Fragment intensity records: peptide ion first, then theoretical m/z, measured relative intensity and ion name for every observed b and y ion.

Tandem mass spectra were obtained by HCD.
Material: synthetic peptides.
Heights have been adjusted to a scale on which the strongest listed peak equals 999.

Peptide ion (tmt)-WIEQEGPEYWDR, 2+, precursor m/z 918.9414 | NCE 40
1) 175.119 999 (y1)
2) 290.146 90 (y2)
3) 416.250 849 (b1)
4) 476.225 100 (y3)
5) 529.334 330 (b2)
6) 639.289 310 (y4)
7) 658.376 360 (b3)
8) 768.331 10 (y5)
9) 786.435 180 (b4)
10) 865.384 70 (y6)
11) 915.477 140 (b5)
12) 922.405 320 (y7)
13) 972.499 160 (b6)
14) 1051.448 50 (y8)
15) 1179.506 70 (y9)
16) 1198.594 50 (b8)
17) 1308.549 60 (y10)
18) 1421.633 40 (y11)

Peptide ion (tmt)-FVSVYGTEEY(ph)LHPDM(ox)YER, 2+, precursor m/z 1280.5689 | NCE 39
1) 175.119 270 (y1)
2) 304.162 50 (y2)
3) 377.239 999 (b1)
4) 467.225 100 (y3)
5) 476.307 629 (b2)
6) 563.339 879 (b3)
7) 614.260 90 (y4)
8) 662.407 430 (b4)
9) 729.287 20 (y5)
10) 825.471 250 (b5)
11) 826.340 80 (y6)
12) 882.492 130 (b6)
13) 973.942 20 (b14²⁺)
14) 983.540 90 (b7)
15) 1112.583 60 (b8)
16) 1241.625 100 (b9)
17) 1484.655 30 (b10)

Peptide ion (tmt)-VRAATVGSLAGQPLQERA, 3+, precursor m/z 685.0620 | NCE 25
1) 246.156 50 (y2)
2) 357.201 230 (y6²⁺)
3) 364.734 10 (b5²⁺)
4) 375.199 40 (y3)
5) 414.269 30 (b6²⁺)
6) 421.230 20 (y7²⁺)
7) 442.779 40 (b7²⁺)
8) 449.741 20 (y8²⁺)
9) 485.259 30 (y9²⁺)
10) 486.295 150 (b8²⁺)
11) 503.257 50 (y4)
12) 541.801 10 (y10²⁺)
13) 542.837 460 (b9²⁺)
14) 578.356 679 (b10²⁺)
15) 606.867 210 (b11²⁺)
16) 616.341 40 (y5)
17) 670.896 999 (b12²⁺)
18) 713.394 689 (y6)
19) 775.964 40 (b14²⁺)
20) 827.530 20 (b6)
21) 841.453 50 (y7)
22) 884.552 20 (b7)
23) 898.474 260 (y8)
24) 904.515 30 (b16²⁺)
25) 969.511 160 (y9)
26) 971.584 30 (b8)
27) 1082.595 20 (y10)
28) 1084.668 20 (b9)
29) 1155.705 20 (b10)
30) 1212.726 30 (b11)
31) 1340.785 40 (b12)

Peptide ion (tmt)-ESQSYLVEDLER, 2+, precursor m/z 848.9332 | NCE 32
1) 175.119 609 (y1)
2) 304.162 50 (y2)
3) 359.213 380 (b1)
4) 417.246 999 (y3)
5) 446.245 140 (b2)
6) 532.273 280 (y4)
7) 574.303 210 (b3)
8) 661.335 290 (b4)
9) 760.384 120 (y6)
10) 824.399 410 (b5)
11) 873.468 130 (y7)
12) 937.483 490 (b6)
13) 1036.531 390 (y8)
14) 1123.563 190 (y9)
15) 1165.594 230 (b8)
16) 1251.622 90 (y10)
17) 1280.621 629 (b9)
18) 1338.654 370 (y11)
19) 1393.705 80 (b10)
20) 1522.747 190 (b11)

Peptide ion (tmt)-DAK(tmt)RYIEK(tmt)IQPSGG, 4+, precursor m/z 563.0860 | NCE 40
1) 133.061 285 (y2)
2) 220.093 357 (y3)
3) 310.536 143 (b4³⁺)
4) 317.146 928 (y4)
5) 345.197 321 (b1)
6) 364.890 36 (b5³⁺)
7) 387.250 143 (b3²⁺)
8) 445.599 143 (b7³⁺)
9) 465.300 36 (b4²⁺)
10) 564.685 250 (b8³⁺)
11) 602.380 464 (b9³⁺)
12) 603.374 107 (b6²⁺)
13) 612.037 36 (y12³⁺)
14) 645.066 999 (b10³⁺)
15) 667.895 250 (b7²⁺)
16) 677.417 71 (b11³⁺)
17) 706.428 36 (b12³⁺)
18) 725.435 36 (b13³⁺)